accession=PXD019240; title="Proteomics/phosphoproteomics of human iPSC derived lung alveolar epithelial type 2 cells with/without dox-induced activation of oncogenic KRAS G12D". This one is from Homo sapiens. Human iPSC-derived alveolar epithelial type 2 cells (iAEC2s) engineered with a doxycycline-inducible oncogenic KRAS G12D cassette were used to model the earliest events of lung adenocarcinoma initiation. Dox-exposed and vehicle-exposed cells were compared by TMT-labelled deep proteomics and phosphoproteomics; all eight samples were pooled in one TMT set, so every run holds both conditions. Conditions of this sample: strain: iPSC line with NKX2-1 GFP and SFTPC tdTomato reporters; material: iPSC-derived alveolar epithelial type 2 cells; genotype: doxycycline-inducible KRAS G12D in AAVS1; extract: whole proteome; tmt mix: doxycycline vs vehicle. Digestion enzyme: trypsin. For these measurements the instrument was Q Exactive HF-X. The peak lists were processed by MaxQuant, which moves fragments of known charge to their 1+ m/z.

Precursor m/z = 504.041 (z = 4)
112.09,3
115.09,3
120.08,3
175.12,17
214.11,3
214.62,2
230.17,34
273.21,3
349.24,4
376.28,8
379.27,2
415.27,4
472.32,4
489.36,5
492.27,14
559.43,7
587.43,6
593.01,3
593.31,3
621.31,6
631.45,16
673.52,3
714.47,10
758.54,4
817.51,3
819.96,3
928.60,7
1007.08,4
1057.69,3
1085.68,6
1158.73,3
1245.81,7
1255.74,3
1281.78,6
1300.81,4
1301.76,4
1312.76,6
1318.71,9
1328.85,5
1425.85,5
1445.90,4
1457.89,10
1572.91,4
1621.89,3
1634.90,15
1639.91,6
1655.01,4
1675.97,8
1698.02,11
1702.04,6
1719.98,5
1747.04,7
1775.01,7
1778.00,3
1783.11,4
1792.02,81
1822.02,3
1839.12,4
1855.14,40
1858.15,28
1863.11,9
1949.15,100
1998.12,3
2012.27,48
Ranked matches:
1. [TMT6plex]-FDEM[Oxidation]AK[TMT6plex]ADK[TMT6plex]VR (0.90)
Chemical formula: C80[13C]12H152N19[15N]3O25S; Calculated mass: 2012.1333 Da; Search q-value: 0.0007; Protein's organism: Homo sapiens; Stretches of unproven order: F1-D2, A5-K6, A7-D8, K9-V10
What each peak is:
| m/z | ion |
|---|---|
| 175.12 | y1+ |
| 631.45 | y3+ |
| 817.51 | y5+ |
| 1245.81 | y7+ |
| 492.27 | b2+ |
| 621.31 | b3+ |
| 1328.85 | y8-CH4SO+ |
| 1457.89 | y9-CH4SO+ |
| 1572.91 | y10-CH4SO+ |
| 1318.71 | b8-CH4SO+ |
| 1675.97 | b9-CH4SO+ |
| 1822.02 | b10-NH3+ |
| 349.24 | a1+ |
| 593.31 | a3+ |
| 1007.08 | parent++ |
| 112.09 | immonium R-NH3 |
| 120.08 | immonium F |
| 230.17 | whole tag |